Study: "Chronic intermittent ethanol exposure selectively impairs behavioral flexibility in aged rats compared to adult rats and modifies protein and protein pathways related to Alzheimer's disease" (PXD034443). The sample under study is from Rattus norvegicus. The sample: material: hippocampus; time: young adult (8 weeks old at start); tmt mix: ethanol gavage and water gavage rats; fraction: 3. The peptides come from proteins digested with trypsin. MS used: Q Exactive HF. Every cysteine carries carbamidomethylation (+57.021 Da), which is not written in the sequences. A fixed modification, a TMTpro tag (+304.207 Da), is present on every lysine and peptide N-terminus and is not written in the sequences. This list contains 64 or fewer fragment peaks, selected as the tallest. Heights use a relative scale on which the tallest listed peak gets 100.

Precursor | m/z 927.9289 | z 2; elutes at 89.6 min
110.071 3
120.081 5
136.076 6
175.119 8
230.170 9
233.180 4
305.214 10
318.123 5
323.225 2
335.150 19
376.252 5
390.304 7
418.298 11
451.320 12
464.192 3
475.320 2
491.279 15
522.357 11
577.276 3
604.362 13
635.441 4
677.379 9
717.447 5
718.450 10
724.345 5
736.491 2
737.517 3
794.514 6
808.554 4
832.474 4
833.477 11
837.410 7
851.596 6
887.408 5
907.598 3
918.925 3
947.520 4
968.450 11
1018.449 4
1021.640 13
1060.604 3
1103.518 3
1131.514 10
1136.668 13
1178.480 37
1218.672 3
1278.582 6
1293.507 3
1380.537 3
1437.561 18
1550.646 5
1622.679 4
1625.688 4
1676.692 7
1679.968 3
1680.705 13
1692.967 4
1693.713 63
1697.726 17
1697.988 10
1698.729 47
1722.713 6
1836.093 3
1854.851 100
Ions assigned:
- 1854.851: p
- 1178.480: y8
- 335.150: y2
- 1437.561: y11
- 968.450: b6
- 418.298: b1
- 305.214: cleaved tag
- 1131.514: b7
- 677.379: b4
- 175.119: y1
- 837.410: b5
- 390.304: a1
- 136.076: imm. Y
- 1278.582: b8
- 120.081: imm. F
- 724.345: y5
- 318.123: y2-NH3
- 887.408: y6
- 1018.449: y7
- 1293.507: y9
- 577.276: y4
- 1380.537: y10
- 464.192: y3
- 918.925: p-H2O^2+
- 1103.518: a7
- 475.320: b2
Leading candidate: LGSDCMYFLECR
Confidence: very strong
Not ruled out: none found
Calculated monoisotopic mass: 1853.8435 Da
Precursor error: -0.1 ppm
Intensity explained: 46%
Precursor neutral mass: 1853.843 Da
Residues the ladder does not order: none